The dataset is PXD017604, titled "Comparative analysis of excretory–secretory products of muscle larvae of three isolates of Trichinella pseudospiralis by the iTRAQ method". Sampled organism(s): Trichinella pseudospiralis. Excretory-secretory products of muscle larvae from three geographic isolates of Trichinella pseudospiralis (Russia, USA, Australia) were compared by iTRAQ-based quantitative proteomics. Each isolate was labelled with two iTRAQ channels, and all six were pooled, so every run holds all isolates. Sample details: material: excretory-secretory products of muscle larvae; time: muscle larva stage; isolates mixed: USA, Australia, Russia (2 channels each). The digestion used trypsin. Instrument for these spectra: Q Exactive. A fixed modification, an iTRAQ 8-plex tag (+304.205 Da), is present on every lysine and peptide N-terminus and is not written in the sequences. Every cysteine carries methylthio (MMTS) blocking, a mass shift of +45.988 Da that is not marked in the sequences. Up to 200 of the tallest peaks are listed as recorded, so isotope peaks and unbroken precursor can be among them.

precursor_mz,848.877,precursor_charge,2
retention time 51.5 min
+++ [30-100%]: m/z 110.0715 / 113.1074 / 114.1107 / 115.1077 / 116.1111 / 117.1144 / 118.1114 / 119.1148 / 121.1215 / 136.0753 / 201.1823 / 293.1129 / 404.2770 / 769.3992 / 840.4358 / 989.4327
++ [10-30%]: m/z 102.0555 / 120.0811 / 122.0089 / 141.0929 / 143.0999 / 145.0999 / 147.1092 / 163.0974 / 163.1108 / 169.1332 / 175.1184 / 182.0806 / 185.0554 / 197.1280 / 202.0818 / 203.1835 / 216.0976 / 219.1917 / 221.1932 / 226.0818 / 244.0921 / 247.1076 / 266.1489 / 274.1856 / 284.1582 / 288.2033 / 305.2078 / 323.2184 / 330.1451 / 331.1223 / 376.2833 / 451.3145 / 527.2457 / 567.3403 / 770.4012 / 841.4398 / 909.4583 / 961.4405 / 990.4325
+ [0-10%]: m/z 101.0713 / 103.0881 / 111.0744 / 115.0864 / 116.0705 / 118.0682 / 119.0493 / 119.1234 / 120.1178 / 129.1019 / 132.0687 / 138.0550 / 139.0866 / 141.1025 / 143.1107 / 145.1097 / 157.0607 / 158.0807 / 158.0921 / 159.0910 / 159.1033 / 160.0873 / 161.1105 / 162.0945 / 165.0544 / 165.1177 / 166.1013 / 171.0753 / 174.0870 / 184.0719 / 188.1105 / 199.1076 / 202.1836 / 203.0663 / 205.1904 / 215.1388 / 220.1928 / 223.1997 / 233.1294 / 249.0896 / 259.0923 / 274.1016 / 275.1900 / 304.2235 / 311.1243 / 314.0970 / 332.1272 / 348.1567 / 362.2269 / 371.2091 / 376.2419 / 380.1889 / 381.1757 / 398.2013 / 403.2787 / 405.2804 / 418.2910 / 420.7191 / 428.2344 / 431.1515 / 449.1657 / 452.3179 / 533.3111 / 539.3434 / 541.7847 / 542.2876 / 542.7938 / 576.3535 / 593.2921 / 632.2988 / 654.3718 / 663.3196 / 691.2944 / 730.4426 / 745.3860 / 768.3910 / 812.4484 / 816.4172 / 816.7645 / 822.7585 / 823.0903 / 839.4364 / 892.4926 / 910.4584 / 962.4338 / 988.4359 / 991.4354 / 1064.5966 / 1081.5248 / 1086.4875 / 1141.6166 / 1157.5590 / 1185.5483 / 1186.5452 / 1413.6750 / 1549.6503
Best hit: VYSDACPVSNEY - very high, 99%
Elemental formula: C66[13C]7H109N16[15N]O25S2; Backbone bonds with an ion: 10 of 11; Measured neutral mass: 1695.739 Da; Termini: one end was not made by the enzyme
Matched peaks: 182.0806 y1, 311.1243 y2, 404.2770 b1, 567.3403 b2, 654.3718 b3, 769.3992 b4, 840.4358 b5, 989.4327 b6, 1086.4875 b7, 1185.5483 b8, 293.1129 y2-18, 691.2944 y6-17, 376.2833 a1, 539.3434 a2, 961.4405 a6, 1157.5590 a8, 266.1489 internal PVS-18, 274.1016 internal SDA, 284.1582 internal PVS, 331.1223 internal SNE, 398.2013 internal PVSN, 527.2457 internal PVSNE, 102.0555 imm E, 136.0753 imm Y, 113.1074 reporter, 114.1107 reporter, 115.1077 reporter, 116.1111 reporter, 117.1144 reporter, 118.1114 reporter, 119.1148 reporter, 120.1178 reporter, 121.1215 reporter, 332.1272 internal SNE isotope, 405.2804 b1 isotope, 770.4012 b4 isotope, 841.4398 b5 isotope, 990.4325 b6 isotope, 991.4354 b6 2nd isotope, 1186.5452 b8 isotope